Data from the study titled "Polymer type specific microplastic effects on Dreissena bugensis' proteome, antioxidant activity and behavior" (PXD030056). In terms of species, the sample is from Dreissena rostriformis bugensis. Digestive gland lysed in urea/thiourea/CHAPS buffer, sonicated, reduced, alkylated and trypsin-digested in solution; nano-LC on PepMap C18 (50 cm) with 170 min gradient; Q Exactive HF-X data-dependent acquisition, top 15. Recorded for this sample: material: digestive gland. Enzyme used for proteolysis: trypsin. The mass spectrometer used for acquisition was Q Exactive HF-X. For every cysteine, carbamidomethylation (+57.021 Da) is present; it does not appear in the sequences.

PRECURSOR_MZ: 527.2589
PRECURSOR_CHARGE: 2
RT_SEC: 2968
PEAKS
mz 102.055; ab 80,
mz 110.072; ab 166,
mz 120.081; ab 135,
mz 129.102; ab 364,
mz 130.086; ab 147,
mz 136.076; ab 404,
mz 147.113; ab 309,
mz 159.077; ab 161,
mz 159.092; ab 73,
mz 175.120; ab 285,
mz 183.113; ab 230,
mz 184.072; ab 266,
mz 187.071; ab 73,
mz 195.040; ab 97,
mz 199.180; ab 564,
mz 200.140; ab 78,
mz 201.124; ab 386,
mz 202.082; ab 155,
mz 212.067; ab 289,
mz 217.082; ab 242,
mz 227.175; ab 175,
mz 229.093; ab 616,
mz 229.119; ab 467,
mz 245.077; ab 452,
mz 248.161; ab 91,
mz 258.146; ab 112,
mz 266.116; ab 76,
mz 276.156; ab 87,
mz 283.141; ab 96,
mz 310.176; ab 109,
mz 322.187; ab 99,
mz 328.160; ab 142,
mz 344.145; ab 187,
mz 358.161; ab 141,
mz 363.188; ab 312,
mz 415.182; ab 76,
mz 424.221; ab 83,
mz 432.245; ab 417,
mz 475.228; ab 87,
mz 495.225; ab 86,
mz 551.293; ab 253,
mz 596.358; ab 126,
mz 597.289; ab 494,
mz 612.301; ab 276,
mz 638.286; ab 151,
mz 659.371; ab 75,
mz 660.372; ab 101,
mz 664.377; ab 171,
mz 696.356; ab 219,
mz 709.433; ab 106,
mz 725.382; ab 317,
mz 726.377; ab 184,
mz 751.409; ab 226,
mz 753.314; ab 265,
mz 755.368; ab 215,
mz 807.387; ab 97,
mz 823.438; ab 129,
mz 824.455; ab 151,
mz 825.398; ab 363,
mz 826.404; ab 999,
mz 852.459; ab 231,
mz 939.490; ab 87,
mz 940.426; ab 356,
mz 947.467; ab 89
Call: LDEVAYSEK [confident]
Elemental formula: C46H72N10O18; Error: +0.6 ppm; Share of listed intensity explained: 33%; Backbone bonds with an ion: 7 of 8; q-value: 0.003; Protein match: Proteasome subunit alpha type (DPMN_111490, A0A9D4KEQ4); Position in protein: 56-64; Neutral mass: 1052.503 Da; Peptide ends: one end was not made by the enzyme
Labelled peaks:
immonium E	102.06
y1-H2O	129.10
y1-NH3	130.09
immonium Y	136.08
y1	147.11
a2	201.12
b2	229.12
y2-H2O	258.15
y2	276.16
DEV internal	344.15
b3	358.16
y3	363.19
DEVA internal	415.18
y5	597.29
y6	696.36
y7-H2O	807.39
y7	825.40
y8	940.43